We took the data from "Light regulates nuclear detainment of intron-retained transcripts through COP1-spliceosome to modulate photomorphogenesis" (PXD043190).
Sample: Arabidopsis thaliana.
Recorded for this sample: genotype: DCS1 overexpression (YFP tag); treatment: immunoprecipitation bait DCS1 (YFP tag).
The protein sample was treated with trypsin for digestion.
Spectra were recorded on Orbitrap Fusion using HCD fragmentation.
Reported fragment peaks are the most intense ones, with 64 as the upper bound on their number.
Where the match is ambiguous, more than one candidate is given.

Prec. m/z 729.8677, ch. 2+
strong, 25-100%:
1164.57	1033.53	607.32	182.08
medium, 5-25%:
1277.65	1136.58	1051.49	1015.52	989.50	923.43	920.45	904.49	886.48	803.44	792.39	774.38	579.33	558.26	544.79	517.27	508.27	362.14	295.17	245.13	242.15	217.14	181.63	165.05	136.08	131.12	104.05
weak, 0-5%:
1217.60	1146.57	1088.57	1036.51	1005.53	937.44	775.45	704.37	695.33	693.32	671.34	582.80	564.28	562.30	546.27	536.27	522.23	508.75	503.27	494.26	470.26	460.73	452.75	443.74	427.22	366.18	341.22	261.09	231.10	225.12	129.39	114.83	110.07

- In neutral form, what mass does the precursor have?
  From (m/z − 1.00728) × 2 we get 1457.721 Da.

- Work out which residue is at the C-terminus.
  Tyrosine, Y.

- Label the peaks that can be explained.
  imm(M) 104.05
imm(H) 110.07
imm(Y) 136.08
y1 182.08
int(MI-CO) 217.14
b2-NH3 225.12
int(TE) 231.10
b2 242.15
int(MI) 245.13
int(EM) 261.09
y2 295.17
b3 341.22
int(TEM) 362.14
int(VEH) 366.18
int(PVTE) 427.22
b8-H2O^2 443.74
b8^2 452.75
b4 470.26
b9-H2O^2 508.27
b9-NH3^2 508.75
b9^2 517.27
int(PVTEM) 558.26
a5 579.33
b10^2 582.80
b5 607.32
int(PVTEMI) 671.34
b6 704.37
a7 775.45
b7 803.44
b8-H2O 886.48
b8 904.49
a9 1005.53
b9-H2O 1015.52
b9 1033.53
a10 1136.58
b10-H2O 1146.57
b10 1164.57
y10 1217.60
b11 1277.65

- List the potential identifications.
  #1 IQVEHPVTEMIY (99%)

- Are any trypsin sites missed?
  There are none.